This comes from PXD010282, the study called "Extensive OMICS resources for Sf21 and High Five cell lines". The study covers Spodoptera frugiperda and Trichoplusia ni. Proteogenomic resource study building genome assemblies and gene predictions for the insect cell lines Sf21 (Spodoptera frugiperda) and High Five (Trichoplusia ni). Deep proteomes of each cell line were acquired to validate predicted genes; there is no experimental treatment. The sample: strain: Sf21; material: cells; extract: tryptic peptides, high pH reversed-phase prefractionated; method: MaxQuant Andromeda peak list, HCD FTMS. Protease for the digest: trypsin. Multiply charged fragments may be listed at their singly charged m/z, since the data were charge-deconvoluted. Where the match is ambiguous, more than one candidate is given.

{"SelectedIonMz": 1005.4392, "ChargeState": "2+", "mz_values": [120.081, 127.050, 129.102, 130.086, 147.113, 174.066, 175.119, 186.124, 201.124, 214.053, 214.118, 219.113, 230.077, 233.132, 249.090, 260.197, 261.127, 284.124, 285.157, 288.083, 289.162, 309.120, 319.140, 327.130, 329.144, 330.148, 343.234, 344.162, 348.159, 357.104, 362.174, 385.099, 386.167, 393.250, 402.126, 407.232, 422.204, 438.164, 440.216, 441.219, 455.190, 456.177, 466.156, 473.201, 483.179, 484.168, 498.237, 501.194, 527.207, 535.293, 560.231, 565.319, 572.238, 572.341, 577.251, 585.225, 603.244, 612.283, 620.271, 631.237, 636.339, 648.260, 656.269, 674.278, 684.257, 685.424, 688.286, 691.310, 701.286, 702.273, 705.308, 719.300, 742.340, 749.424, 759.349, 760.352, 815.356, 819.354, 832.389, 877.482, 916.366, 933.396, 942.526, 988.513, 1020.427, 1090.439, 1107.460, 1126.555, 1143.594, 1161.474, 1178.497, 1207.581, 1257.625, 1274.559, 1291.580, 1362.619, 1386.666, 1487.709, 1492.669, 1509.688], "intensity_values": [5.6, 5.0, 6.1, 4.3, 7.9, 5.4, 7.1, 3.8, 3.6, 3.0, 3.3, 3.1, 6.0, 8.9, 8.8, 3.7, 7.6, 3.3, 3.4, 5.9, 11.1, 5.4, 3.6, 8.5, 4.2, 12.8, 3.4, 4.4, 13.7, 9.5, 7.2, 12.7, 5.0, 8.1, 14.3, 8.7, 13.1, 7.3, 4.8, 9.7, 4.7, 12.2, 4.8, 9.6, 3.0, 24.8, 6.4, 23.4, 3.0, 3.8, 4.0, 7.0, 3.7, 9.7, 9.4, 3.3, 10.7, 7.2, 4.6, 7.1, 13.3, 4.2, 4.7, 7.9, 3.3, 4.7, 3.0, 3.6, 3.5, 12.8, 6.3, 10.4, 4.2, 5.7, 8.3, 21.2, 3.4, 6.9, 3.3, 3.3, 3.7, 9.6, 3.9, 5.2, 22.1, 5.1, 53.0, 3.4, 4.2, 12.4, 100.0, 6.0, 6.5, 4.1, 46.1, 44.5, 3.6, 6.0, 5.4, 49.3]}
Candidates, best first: {"N(+0.98)GDNVFAIASSNNQC(+57.02)QGGR": 0.60, "anything else": 0.40}
Marked peaks: {"imm F": 120.081, "y1": 175.119, "internal-NV-CO": 186.124, "internal-NV": 214.118, "internal-FA": 219.113, "internal-DN": 230.077, "b3": 288.083, "y3": 289.162, "internal-DNV": 329.144, "b4-NH3": 385.099, "internal-GDNV": 386.167, "b4": 402.126, "a5": 473.201, "b5-H2O": 483.179, "b5-NH3": 484.168, "b5": 501.194, "y5": 577.251, "a6": 620.271, "b6-NH3": 631.237, "b6": 648.260, "y6-NH3": 688.286, "b7-H2O": 701.286, "b7-NH3": 702.273, "y6": 705.308, "b7": 719.300, "b8-NH3": 815.356, "y7": 819.354, "b8": 832.389, "y8-NH3": 916.366, "y8": 933.396, "y9": 1020.427, "y10-NH3": 1090.439, "y10": 1107.460, "y11-NH3": 1161.474, "y11": 1178.497, "y12-NH3": 1274.559, "y12": 1291.580, "y13": 1362.619, "y14-NH3": 1492.669, "y14": 1509.688}